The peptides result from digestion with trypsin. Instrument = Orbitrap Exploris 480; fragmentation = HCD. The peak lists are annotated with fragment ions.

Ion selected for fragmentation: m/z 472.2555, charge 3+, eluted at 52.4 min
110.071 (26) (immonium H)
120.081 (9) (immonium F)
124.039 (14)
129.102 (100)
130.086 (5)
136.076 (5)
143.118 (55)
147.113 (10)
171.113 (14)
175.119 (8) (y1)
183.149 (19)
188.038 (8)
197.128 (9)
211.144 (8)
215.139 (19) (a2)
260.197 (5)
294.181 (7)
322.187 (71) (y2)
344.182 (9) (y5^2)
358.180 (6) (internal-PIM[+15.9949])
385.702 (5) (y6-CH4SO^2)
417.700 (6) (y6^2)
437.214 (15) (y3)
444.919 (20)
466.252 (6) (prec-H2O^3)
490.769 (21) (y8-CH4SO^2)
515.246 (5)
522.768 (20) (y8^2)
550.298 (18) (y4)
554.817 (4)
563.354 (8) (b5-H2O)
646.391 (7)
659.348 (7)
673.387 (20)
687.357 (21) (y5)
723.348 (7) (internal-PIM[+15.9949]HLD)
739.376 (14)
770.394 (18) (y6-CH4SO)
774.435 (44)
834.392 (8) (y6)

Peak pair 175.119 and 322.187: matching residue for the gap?
Observed difference: 147.068. Matching residue: phenylalanine (F). Residue mass: 147.068.

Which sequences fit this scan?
{"ELKPIM[+15.9949]HLDFR": 0.99}

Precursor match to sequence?
theoretical_mz=472.2552; error=+0.6 ppm.

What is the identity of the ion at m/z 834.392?
m/z 834.392 is due to y6, that is, the last 6 residues (MHLDFR), charge 1+.

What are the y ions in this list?
y1, y2, y3, y4, y5, y6 and y8.